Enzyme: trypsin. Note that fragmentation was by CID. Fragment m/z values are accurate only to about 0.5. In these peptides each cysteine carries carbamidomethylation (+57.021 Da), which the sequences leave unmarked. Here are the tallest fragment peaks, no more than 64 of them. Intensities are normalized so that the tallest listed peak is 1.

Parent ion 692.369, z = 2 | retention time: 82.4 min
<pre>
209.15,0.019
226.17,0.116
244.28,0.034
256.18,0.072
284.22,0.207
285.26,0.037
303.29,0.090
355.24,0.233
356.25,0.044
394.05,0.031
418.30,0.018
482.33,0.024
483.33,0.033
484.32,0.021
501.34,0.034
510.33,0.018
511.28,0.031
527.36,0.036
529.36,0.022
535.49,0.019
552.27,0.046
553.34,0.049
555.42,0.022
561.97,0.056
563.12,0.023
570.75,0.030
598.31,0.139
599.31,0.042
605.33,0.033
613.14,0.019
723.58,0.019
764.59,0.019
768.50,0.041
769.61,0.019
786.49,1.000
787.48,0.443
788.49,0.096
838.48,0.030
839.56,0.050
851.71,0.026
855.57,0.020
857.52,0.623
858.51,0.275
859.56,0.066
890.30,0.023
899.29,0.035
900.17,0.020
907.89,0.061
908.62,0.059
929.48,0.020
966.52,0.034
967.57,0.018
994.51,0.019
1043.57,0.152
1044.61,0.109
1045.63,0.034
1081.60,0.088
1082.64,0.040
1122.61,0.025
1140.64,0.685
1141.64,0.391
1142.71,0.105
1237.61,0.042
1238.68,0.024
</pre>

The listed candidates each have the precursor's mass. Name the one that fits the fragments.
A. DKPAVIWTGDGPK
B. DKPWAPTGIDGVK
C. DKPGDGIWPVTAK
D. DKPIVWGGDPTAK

The answer is B. Ion types: b and y; matched: 7 for A, 15 for B, 9 for C and 7 for D.

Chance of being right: 0.99
Peaks accounted for: 303.29 [y3 +GVK], 418.30 [y4 +D], 786.49 [y8], 857.52 [y9 +A], 1043.57 [y10 +W], 1140.64 [y11 +P], 244.28 [b2 +DK], 527.36 [b4 +PW], 598.31 [b5 +A], 966.52 [b9], 1081.60 [b10 +D], 1237.61 [b12 +GV], 839.56 [y9-18], 1122.61 [y11-18], 226.17 [b2-18], 510.33 [b4-17], 599.31 [b5 M+1], 787.48 [y8 M+1], 858.51 [y9 M+1], 967.57 [b9 M+1], 1044.61 [y10 M+1], 1082.64 [b10 M+1], 1141.64 [y11 M+1], 1238.68 [b12 M+1]